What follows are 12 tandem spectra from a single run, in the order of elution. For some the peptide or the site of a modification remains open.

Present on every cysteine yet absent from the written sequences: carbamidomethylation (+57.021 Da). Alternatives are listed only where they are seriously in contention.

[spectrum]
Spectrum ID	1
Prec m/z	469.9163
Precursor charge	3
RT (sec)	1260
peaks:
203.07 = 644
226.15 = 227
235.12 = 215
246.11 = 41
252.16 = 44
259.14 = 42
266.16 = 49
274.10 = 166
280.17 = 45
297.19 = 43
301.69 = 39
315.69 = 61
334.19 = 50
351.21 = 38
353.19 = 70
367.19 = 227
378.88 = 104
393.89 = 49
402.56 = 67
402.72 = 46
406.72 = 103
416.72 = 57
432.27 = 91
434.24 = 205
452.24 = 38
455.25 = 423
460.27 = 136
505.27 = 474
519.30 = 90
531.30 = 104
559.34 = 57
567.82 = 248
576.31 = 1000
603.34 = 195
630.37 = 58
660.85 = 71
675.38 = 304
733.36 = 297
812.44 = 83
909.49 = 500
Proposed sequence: SDAPKPHVAASATR
Probability correct: 99%
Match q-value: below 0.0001; Source protein: tRNA-intron lyase (CTHT_0069270, G0SHA1); Taxon: Chaetomium thermophilum; Residues whose order the peaks leave open: S11-R14
Peak assignments: b2 (203.07), int PK (226.15), int PH (235.12), a3 (246.11), y2-NH3 (259.14), b3 (274.10), int APK (297.19), int PHV (334.19), b7(2+) (367.19), y11(3+) (378.88), y12(3+) (402.56), y8(2+) (406.72), b8(2+) (416.72), y4 (434.24), b9(2+) (452.24), y9(2+) (455.25), int PKPH (460.27), y5 (505.27), y10(2+) (519.30), int PKPHV (559.34), y11(2+) (567.82), y6 (576.31), y12(2+) (603.34), int PKPHVA (630.37), y13(2+) (660.85), y7 (675.38), b7 (733.36), y8 (812.44), y9 (909.49)

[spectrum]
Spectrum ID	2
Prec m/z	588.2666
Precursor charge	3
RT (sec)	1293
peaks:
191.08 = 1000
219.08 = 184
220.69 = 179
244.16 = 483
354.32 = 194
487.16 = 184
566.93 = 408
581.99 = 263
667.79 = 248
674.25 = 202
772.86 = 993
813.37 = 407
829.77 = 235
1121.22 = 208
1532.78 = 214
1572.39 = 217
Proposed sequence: M(ox)APIEEEHEHYHPK
Probability correct: 60%
Other candidates: other (40%)
Peak assignments: a2 (191.08), b2 (219.08), y2 (244.16), p-CH4SO(3+) (566.93), y10(2+) (667.79), y12(2+) (772.86)

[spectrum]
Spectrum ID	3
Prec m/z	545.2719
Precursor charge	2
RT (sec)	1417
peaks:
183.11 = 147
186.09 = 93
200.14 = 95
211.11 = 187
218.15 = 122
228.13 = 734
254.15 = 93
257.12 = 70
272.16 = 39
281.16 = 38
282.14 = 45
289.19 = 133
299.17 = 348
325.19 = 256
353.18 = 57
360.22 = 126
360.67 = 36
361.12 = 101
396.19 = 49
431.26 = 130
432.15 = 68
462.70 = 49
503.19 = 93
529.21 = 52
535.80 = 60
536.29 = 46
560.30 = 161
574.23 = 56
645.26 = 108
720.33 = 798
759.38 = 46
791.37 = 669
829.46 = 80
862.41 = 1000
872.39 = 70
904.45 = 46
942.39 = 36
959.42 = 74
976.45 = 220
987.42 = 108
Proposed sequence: LNAACEAAAAK
Probability correct: 99%
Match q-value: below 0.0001; Source protein: V-type proton ATPase subunit C (CTHT_0059350, G0SEQ7); Taxon: Chaetomium thermophilum; Residues whose order the peaks leave open: A10-K11
Peak assignments: int NA (186.09), a2 (200.14), b2-NH3 (211.11), y2 (218.15), b2 (228.13), int NAA (257.12), y3-NH3 (272.16), b3-H2O (281.16), b3-NH3 (282.14), y3 (289.19), b3 (299.17), b4-NH3 (353.18), y4 (360.22), y7(2+) (360.67), int ACE (361.12), y8(2+) (396.19), y5 (431.26), int AACE (432.15), y6 (560.30), y7 (720.33), y8 (791.37), y9 (862.41), b9 (872.39), y10-NH3 (959.42), y10 (976.45)

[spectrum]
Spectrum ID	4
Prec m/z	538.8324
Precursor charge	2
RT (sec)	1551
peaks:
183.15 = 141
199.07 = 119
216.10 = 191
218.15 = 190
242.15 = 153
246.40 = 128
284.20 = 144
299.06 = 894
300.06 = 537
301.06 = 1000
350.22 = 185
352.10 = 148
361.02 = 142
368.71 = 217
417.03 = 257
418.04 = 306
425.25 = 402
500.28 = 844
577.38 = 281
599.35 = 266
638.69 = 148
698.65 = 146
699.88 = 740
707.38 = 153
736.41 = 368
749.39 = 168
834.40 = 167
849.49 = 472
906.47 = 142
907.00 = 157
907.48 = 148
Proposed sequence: KVLHVPIDR
Probability correct: 98%
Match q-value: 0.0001; Source protein: Mitochondrial protein import protein mas5-like protein (CTHT_0067190, G0SGQ5); Taxon: Chaetomium thermophilum; Residues whose order the peaks leave open: K1-V2, P6-R9
Peak assignments: int VLH (350.22), y6(2+) (368.71), y7(2+) (425.25), y4 (500.28), b5 (577.38), y5 (599.35), y6 (736.41), y7 (849.49)

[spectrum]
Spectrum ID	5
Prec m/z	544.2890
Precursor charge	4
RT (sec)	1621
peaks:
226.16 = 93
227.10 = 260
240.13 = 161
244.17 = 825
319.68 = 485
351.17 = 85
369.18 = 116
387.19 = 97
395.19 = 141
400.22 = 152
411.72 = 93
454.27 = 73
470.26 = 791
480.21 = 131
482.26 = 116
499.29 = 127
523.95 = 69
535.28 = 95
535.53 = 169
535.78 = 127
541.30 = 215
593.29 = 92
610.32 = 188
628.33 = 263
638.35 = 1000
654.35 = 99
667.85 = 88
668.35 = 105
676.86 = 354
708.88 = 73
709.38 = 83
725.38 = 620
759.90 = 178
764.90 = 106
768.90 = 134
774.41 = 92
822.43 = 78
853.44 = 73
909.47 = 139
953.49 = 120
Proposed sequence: EKEIQPEVKAEAPSPAPEPK
Probability correct: 90%
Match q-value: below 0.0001; Source protein: ABC1 atypical kinase-like domain-containing protein (CTHT_0067700, G0SGV4); Taxon: Chaetomium thermophilum; Residues whose order the peaks leave open: E1-E3, I4-Q5, E7-V8, K9-A12, P13-S14, P17-E18, P19-K20
Peak assignments: y2-H2O (226.16), int PE (227.10), b2-H2O (240.13), y2 (244.17), y6(2+) (319.68), b3-H2O (369.18), b3 (387.19), int PAPE (395.19), int KAEA (400.22), y8(2+) (411.72), int PEVK (454.27), y4 (470.26), b4-H2O (482.26), int KEIQ (499.29), y5 (541.30), b5-H2O (610.32), b5 (628.33), y6 (638.35), int PEVKAE (654.35), b12-H2O(2+) (667.85), b12-H2O(2+) isotope (668.35), b12(2+) (676.86), b6 (725.38), b14-H2O(2+) (759.90), y15-H2O(2+) (764.90), b14(2+) (768.90), y8 (822.43), b8 (953.49)

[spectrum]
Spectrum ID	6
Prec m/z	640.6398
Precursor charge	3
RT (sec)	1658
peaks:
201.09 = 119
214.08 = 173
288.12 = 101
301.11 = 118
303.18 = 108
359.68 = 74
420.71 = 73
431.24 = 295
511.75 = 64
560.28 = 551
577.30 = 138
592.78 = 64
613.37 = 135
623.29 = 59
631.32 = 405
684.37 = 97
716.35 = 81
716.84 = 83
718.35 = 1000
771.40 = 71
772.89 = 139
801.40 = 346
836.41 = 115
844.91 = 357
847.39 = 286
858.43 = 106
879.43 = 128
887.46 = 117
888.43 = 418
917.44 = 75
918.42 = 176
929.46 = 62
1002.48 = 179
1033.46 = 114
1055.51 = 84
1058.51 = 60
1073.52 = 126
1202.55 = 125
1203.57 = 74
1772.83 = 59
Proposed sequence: GSSSGIRLEDAESAEQQR
Probability correct: 99%
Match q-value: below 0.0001; Source protein: Cyclin dependent-like protein (CTHT_0002560, G0RZD3); Taxon: Chaetomium thermophilum; Residues whose order the peaks leave open: G1-S2, R7-E9, Q17-R18
Peak assignments: int AE (201.09), b3-H2O (214.08), int AES (288.12), b4-H2O (301.11), y2 (303.18), y6(2+) (359.68), y3 (431.24), y4 (560.28), b12-H2O(2+) (592.78), y5 (631.32), y12(2+) (716.35), y6 (718.35), y13(2+) (772.89), y14(2+) (801.40), y15(2+) (844.91), y7 (847.39), y16-H2O(2+) (879.43), b9 (887.46), y16(2+) (888.43), y8 (918.42), b10 (1002.48), y9 (1033.46), b11-H2O (1055.51), b11 (1073.52), b12 (1202.55)

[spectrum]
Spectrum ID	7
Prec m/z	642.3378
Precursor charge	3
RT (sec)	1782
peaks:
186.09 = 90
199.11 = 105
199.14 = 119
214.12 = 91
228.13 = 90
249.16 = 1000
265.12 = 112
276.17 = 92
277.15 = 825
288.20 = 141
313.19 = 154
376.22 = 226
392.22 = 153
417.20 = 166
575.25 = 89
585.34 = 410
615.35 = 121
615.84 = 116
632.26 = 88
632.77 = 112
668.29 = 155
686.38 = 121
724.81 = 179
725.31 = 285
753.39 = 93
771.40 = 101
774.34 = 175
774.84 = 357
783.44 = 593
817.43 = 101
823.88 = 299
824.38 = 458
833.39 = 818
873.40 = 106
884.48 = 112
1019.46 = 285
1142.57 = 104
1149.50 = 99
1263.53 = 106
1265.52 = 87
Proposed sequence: GVIGKGDGSLEEPTPNGVAK
Probability correct: 90%
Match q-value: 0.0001; Source protein: tRNA-intron lyase (CTHT_0069270, G0SHA1); Taxon: Chaetomium thermophilum; Residues whose order the peaks leave open: G1-S9, P15-K20
Peak assignments: y8(2+) (392.22), y6 (585.34), y7 (686.38), b9-H2O (753.39), b9 (771.40), y8 (783.44), b10 (884.48), b12 (1142.57)

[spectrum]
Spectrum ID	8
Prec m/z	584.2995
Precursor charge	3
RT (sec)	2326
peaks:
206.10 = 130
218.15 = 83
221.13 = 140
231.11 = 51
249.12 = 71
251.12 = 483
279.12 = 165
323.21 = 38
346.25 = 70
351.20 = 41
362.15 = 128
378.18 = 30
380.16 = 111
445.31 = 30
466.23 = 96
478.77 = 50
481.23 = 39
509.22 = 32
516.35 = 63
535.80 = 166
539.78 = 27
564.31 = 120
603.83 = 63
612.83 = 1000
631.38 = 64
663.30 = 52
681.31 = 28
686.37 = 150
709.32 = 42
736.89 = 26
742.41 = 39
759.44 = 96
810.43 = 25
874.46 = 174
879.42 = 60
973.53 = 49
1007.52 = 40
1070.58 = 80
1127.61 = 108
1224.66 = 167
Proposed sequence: MFTFPGPVDQDAVKAK
Probability correct: 99%
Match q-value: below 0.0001; Source protein: Putative heat shock protein (CTHT_0042100, G0SAF6); Taxon: Chaetomium thermophilum; Residues whose order the peaks leave open: A15-K16
Peak assignments: y2 (218.15), int FT-CO (221.13), int FT-H2O (231.11), int FT (249.12), a2 (251.12), b2 (279.12), y3 (346.25), int PGPV (351.20), b3-H2O (362.15), b3 (380.16), y4 (445.31), int PGPVD (466.23), b4-H2O (509.22), y5 (516.35), y10(2+) (535.80), y11(2+) (564.31), y12-H2O(2+) (603.83), y12(2+) (612.83), y6 (631.38), b6-H2O (663.30), b6 (681.31), y13(2+) (686.37), y14(2+) (736.89), y7-NH3 (742.41), y7 (759.44), y15(2+) (810.43), y8 (874.46), y9 (973.53), y10 (1070.58), y11 (1127.61), y12 (1224.66)

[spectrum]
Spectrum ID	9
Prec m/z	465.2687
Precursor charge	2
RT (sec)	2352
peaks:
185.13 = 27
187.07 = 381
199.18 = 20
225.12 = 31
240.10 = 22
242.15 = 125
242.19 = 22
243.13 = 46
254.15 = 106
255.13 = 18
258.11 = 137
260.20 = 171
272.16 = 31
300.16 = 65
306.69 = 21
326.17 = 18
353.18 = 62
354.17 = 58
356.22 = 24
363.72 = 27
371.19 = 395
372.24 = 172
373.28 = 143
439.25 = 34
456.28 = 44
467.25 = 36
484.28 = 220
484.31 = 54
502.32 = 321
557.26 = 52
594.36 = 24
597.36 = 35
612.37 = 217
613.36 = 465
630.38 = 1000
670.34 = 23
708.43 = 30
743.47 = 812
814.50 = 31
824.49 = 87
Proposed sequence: DAIQELIK
Probability correct: 99%
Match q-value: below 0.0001; Source protein: Lon protease homolog, mitochondrial (PIM1, G0S8D7); Taxon: Chaetomium thermophilum; Residues whose order the peaks leave open: I7-K8
Peak assignments: int AI (185.13), b2 (187.07), int EL-H2O (225.12), int QE-H2O (240.10), int IQ (242.15), y2-H2O (242.19), int EL (243.13), int QE (258.11), y2 (260.20), a3 (272.16), b3 (300.16), y5-H2O(2+) (306.69), int IQE-H2O (353.18), int ELI (356.22), y6-NH3(2+) (363.72), int IQE (371.19), y6(2+) (372.24), y3 (373.28), int IQEL (484.28), y4-H2O (484.31), y4 (502.32), b5 (557.26), y5-H2O (612.37), y5-NH3 (613.36), y5 (630.38), b6 (670.34), y6 (743.47), y7 (814.50)

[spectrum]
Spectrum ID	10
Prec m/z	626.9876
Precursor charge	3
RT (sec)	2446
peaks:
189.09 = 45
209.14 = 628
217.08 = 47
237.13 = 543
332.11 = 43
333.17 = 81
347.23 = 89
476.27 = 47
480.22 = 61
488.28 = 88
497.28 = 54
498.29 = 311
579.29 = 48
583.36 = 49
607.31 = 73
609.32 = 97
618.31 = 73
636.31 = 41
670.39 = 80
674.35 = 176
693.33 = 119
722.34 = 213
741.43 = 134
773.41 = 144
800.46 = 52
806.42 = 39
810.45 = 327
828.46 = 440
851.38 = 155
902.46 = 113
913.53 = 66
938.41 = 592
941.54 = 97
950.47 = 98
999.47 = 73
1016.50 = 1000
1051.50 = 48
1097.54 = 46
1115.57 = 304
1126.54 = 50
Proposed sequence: ALREISASISEDMESLK
Probability correct: 99%
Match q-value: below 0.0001; Source protein: AAA+ ATPase domain-containing protein (CTHT_0001250, G0RZ07); Taxon: Chaetomium thermophilum; Residues whose order the peaks leave open: A1-I5, S15-K17
Peak assignments: int SED (332.11), y3 (347.23), y4 (476.27), b5 (583.36), y5 (607.31), b6 (670.39), y6 (722.34), b7 (741.43), a8 (800.46), b8-H2O (810.45), b8 (828.46), y7 (851.38), y8 (938.41), b9 (941.54), y9 (1051.50)

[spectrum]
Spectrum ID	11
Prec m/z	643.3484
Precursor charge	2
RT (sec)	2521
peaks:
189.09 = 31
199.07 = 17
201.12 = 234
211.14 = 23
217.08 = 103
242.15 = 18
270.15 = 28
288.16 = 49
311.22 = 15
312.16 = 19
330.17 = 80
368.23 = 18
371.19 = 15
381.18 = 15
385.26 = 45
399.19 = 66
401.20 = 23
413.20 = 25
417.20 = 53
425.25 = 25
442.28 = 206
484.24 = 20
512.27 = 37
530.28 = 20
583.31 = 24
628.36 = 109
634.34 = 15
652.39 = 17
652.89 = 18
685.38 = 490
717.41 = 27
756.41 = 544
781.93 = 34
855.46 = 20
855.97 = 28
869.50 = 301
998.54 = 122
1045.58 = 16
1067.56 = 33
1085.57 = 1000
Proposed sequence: TVSELAGWGPLR
Probability correct: 99%
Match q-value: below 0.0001; Source protein: Putative mitochondrial outer membrane beta-barrel protein (CTHT_0046540, G0S9N6); Taxon: Chaetomium thermophilum; Residues whose order the peaks leave open: T1-V2, P10-R12
Peak assignments: int SE-CO (189.09), int SE-H2O (199.07), b2 (201.12), int PL (211.14), int SE (217.08), int LAG (242.15), b3-H2O (270.15), b3 (288.16), int SEL-H2O (312.16), int SEL (330.17), y3-NH3 (368.23), int ELAG (371.19), y3 (385.26), b4-H2O (399.19), int SELA (401.20), b4 (417.20), y4-NH3 (425.25), y4 (442.28), b5-H2O (512.27), b5 (530.28), b6-H2O (583.31), y5 (628.36), p-H2O(2+) (634.34), y6 (685.38), y7 (756.41), y8 (869.50), y9 (998.54), y10-H2O (1067.56), y10 (1085.57)

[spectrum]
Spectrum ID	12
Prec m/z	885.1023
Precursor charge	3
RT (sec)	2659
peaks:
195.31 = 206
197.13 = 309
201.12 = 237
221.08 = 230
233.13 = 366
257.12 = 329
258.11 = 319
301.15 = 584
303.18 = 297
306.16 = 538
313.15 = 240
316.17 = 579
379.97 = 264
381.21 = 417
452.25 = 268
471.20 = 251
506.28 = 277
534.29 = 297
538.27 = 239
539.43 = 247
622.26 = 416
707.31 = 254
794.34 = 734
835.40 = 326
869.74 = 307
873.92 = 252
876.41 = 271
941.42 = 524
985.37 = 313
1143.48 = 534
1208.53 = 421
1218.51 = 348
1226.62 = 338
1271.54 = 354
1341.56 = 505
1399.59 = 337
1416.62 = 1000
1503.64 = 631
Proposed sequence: NSVISVAPSPVVSPTGGYFATGSGDMR
Probability correct: 90%
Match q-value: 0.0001; Source protein: Putative transcriptional repressor protein (CTHT_0070220, G0SHJ3); Taxon: Chaetomium thermophilum; Residues whose order the peaks leave open: N1-S2, I4-V12, P14-T15, G16-Y18, A20-T21, G22-D25, M26-R27
Peak assignments: int PV (197.13), int IS (201.12), b3 (301.15), y2 (306.16), int PTGG (313.15), int PSPV (381.21), y6 (622.26), y8 (794.34), y9 (941.42), y11-H2O (1143.48), y12 (1218.51), y25(2+) (1226.62), y14-NH3 (1399.59), y14 (1416.62), y15 (1503.64)

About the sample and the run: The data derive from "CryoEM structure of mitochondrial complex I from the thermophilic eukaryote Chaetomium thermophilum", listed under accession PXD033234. The origin of the sample is Thermochaetoides thermophila. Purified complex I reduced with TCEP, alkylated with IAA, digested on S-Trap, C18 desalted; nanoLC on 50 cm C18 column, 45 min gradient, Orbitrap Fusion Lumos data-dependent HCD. Peptides were generated by digestion with trypsin. Instrument = Orbitrap Fusion Lumos; fragmentation = HCD.